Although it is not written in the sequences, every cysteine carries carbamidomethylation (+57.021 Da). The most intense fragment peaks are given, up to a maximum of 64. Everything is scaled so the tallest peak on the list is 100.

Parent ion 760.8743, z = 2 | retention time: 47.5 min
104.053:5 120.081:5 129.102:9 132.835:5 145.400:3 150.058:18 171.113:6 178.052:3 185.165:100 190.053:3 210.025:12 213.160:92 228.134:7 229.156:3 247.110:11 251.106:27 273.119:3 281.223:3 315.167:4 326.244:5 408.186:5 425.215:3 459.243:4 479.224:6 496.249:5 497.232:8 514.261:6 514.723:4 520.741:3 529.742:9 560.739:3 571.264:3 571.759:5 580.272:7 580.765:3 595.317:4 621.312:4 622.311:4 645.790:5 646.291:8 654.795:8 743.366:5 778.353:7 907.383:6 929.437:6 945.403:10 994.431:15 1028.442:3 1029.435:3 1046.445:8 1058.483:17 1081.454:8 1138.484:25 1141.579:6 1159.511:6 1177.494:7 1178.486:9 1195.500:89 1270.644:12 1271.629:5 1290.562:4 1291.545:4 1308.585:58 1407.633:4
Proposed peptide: LVIGGSSERNQETM (99%)
Formula: C61H105N19O24S; Calculated mass: 1519.7301 Da; Matched intensity: 72%; Backbone bonds with an ion: 11 of 13; Species: Homo sapiens
Marked peaks: {"185.165": "a2+", "213.160": "b2+", "1195.500": "y11+", "1308.585": "y12+", "251.106": "y2+", "1138.484": "y10+", "150.058": "y1+", "994.431": "y8+", "1270.644": "b12+", "1178.486": "y11-NH3+", "1081.454": "y9+", "654.795": "y12++", "646.291": "y12-NH3++", "1177.494": "y11-H2O+", "778.353": "y6+", "228.134": "IGG internal", "171.113": "IG internal", "1141.579": "b11+", "907.383": "y7+", "326.244": "b3+", "104.053": "Imm-M", "645.790": "y12-H2O++", "1291.545": "y12-NH3+", "315.167": "IGGS internal", "1290.562": "y12-H2O+", "1407.633": "y13+", "560.739": "y10-H2O++"}

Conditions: The material is from Homo sapiens. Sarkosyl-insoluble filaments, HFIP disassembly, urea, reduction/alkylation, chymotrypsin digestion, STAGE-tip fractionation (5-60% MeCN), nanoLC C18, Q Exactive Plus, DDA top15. Proteins were proteolysed with chymotrypsin. Fragment spectra were generated by HCD and measured on Q Exactive Plus.